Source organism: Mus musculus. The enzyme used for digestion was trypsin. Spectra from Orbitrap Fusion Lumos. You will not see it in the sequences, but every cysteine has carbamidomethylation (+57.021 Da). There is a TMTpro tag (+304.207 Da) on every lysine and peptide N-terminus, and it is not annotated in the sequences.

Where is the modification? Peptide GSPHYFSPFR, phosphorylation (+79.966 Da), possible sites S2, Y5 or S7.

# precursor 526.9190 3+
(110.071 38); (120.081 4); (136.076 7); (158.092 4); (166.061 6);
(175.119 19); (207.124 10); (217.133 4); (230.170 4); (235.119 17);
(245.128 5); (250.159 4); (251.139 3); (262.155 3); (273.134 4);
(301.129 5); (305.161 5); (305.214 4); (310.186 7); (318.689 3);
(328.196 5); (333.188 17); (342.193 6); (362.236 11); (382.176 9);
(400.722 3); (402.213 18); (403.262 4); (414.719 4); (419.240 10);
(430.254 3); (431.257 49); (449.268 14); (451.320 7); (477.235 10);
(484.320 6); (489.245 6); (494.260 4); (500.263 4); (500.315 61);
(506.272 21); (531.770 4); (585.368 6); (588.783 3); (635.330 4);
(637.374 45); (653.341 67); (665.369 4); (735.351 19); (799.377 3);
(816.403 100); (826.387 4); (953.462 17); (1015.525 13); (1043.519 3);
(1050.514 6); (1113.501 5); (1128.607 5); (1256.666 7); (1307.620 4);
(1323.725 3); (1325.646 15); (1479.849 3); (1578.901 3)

y7++ at 477.235, y6 at 816.403 and y7 at 953.462: consistent with S2, not with Y5. Putting the modification on S2 matches y4 at 506.272, y5 at 653.341 and y6 at 816.403; putting it on S7 does not. site: S2 | peptide: GS[Phospho]PHYFSPFR.

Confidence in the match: 0.99
Peak assignments: y1 (175.12), y3 (419.24), y4 (506.27), y5 (653.34), y6 (816.40), y7 (953.46), y7++ (477.24), y8 (1050.51), b1 (362.24), b4++ (382.18), y1-NH3 (158.09), y2-NH3 (305.16), y3-NH3 (402.21), y4-NH3 (489.25), y4-NH3++ (245.13), y5-H2O (635.33), y6-NH3 (799.38), b2-H3PO4 (431.26), b4-H3PO4 (665.37), b4-H3PO4++ (333.19), b5-H3PO4++ (414.72), b7-H3PO4++ (531.77), precursor-H3PO4+++ (494.26), PH-CO internal (207.12), PH internal (235.12), HY-CO internal (273.13), HY internal (301.13), H immonium (110.07), F immonium (120.08), Y immonium (136.08), whole tag (305.21)